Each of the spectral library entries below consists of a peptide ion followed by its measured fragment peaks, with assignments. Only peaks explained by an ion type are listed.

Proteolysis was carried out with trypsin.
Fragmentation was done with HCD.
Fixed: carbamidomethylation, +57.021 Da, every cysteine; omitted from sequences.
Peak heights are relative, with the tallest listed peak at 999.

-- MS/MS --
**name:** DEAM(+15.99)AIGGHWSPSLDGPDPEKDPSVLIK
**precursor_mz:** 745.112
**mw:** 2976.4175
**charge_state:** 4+
|| M/Z || Relative || annotation ||
|| 110.072 || 117 || immonium H ||
|| 129.103 || 296 || y_1-18 ||
|| 130.087 || 200 || y_1-17 ||
|| 147.113 || 373 || y_1 ||
|| 155.082 || 112 || int GP ||
|| 159.092 || 144 || immonium W ||
|| 185.092 || 120 || int SP ||
|| 217.082 || 918 || a_2 ||
|| 219.080 || 205 || int AM(+15.99) ||
|| 245.077 || 999 || b_2 ||
|| 252.109 || 132 || int GGH ||
|| 260.197 || 325 || y_2 ||
|| 270.109 || 128 || int DGP ||
|| 290.118 || 137 || int AM(+15.99)A ||
|| 316.114 || 415 || b_3 ||
|| 373.282 || 166 || y_3 ||
|| 397.245 || 115 || int PSVL ||
|| 413.205 || 96 || int PSLD ||
|| 463.150 || 177 || b_4 ||
|| 470.225 || 109 || int DPEK ||
|| 563.330 || 470 || y_10^2 ||
|| 583.270 || 98 || b_6-64 ||
|| 656.434 || 672 || y_6 ||
|| 682.304 || 105 || int PDPEKD ||
|| 697.881 || 527 || y_13^2 ||
|| 771.460 || 111 || y_7 ||
|| 777.727 || 152 || y_22^3 ||
|| 815.422 || 110 || y_23^3 ||
|| 839.098 || 195 || y_24^3 ||
|| 899.555 || 113 || y_8 ||
|| 903.978 || 350 || y_17^2 ||
|| 947.493 || 280 || y_18^2 ||
|| 1125.651 || 253 || y_10 ||
|| 1166.085 || 95 || y_22^2 ||
|| 1394.749 || 101 || y_13 ||
Match probability: 99%

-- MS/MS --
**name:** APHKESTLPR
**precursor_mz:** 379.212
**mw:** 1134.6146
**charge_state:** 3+
|| M/Z || Relative || annotation ||
|| 102.056 || 33 || immonium E ||
|| 110.072 || 502 || immonium H ||
|| 136.590 || 34 || y_2^2 ||
|| 141.103 || 147 || a_2 ||
|| 158.093 || 59 || y_1-17 ||
|| 169.098 || 106 || b_2 ||
|| 175.120 || 380 || y_1 ||
|| 207.125 || 81 || int PH-28 ||
|| 235.120 || 332 || int PH ||
|| 254.162 || 40 || y_2-18 ||
|| 255.146 || 212 || y_2-17 ||
|| 266.162 || 154 || int HK ||
|| 272.172 || 999 || y_2 ||
|| 288.146 || 31 || b_3-18 ||
|| 306.157 || 34 || b_3 ||
|| 355.534 || 97 || y_9^3 ||
|| 363.215 || 35 || int PHK ||
|| 377.194 || 70 || int HKE-18 ||
|| 385.257 || 272 || y_3 ||
|| 395.204 || 45 || int HKE ||
|| 415.741 || 61 || y_7^2 ||
|| 475.265 || 50 || y_8-18^2 ||
|| 484.271 || 404 || y_8^2 ||
|| 486.305 || 175 || y_4 ||
|| 492.256 || 34 || int PHKE ||
|| 532.798 || 59 || y_9^2 ||
|| 555.328 || 56 || y_5-18 ||
|| 573.337 || 307 || y_5 ||
|| 684.367 || 72 || y_6-18 ||
|| 702.380 || 439 || y_6 ||
|| 812.463 || 33 || y_7-18 ||
|| 813.456 || 39 || y_7-17 ||
|| 830.475 || 384 || y_7 ||
Match probability: 99%